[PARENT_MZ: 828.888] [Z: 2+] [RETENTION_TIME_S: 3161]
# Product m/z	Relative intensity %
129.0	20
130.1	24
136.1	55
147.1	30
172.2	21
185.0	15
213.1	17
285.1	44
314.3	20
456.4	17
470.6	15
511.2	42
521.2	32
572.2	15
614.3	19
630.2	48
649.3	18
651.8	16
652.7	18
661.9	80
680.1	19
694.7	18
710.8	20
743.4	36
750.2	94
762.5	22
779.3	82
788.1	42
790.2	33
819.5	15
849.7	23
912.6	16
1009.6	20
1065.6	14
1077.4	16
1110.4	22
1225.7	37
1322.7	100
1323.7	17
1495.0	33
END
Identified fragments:
147.1: y1
521.2: y5
649.3: y6
762.5: y7
849.7: y8
1009.6: y9
1110.4: y10
1225.7: y11
1322.7: y12
661.9: y12++
743.4: y13++
172.2: b2
129.0: y1-H2O
130.1: y1-NH3
630.2: b6-H2O
790.2: b7-H2O
136.1: imm. Y
1323.7: y12 isotope
Top candidate: GNYPDTC(+57.02)SIQGAFVK
Reliability: confident
Mods: carbamidomethylation on C7; Backbone bonds with an ion: 10 of 14; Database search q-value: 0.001; Precursor neutral mass: 1655.761 Da; Stretches of unproven order: G1-N2, G11-V14

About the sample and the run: Proteolytic enzyme: trypsin. Mass spectrometer: Orbitrap Fusion. Fragmentation method: HCD. Fragment m/z values are accurate only to about 0.5.